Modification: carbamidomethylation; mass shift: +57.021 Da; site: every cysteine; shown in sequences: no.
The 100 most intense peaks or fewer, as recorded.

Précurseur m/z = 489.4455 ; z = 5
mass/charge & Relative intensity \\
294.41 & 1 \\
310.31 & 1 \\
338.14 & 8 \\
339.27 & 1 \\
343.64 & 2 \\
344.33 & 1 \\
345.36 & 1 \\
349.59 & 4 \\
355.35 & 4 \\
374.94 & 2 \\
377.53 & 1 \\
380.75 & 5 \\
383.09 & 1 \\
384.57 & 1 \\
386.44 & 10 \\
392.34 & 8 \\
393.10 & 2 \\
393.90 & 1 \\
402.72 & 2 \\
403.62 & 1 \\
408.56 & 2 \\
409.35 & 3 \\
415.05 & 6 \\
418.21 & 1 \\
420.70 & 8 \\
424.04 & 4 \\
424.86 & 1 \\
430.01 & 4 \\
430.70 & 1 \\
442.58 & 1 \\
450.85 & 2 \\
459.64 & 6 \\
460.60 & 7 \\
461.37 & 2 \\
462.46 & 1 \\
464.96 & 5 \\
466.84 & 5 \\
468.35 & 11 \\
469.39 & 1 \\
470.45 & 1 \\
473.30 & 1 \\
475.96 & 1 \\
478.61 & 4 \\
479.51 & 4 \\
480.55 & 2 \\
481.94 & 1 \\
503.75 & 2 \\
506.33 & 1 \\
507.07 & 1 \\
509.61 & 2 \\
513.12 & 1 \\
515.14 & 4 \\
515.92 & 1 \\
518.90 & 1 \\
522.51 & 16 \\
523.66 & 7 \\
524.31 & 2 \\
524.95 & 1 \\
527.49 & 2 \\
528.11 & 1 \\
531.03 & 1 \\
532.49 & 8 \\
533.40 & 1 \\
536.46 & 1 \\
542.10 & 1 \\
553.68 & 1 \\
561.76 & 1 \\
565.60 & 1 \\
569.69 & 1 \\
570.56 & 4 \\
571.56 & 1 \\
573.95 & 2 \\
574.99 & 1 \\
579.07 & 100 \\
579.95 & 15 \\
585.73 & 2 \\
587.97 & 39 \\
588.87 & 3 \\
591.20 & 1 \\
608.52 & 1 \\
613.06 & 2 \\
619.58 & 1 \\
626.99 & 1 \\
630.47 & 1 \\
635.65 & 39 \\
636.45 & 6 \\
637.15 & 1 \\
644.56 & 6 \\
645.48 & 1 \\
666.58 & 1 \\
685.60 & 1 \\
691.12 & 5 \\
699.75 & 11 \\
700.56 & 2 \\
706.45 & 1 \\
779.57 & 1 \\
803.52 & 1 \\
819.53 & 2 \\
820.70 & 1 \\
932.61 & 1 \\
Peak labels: y8^2 (522.51), y9^2 or b10-18^2 (579.07), b10^2 (587.97), y10^2 (635.65), y11^2 (699.75)
Candidates: {"TVHSYTNDQQILDLPHKDYR": 0.99}
Modified residues: none; Precursor mass error: -0.7 ppm; From protein: Glyceraldehyde-3-phosphate dehydrogenase 1 (gapA, P09124); Specificity: one end was not made by the enzyme

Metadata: Species: Bacillus subtilis subsp. subtilis str. 168. Experimental condition: strain: 168 trp+; material: cells (intracellular proteins); extract: Arg-C digest; method: LTQ Orbitrap Elite, CID. Fragmentation mode: CID. Expect fragment mass errors of up to 0.5 m/z.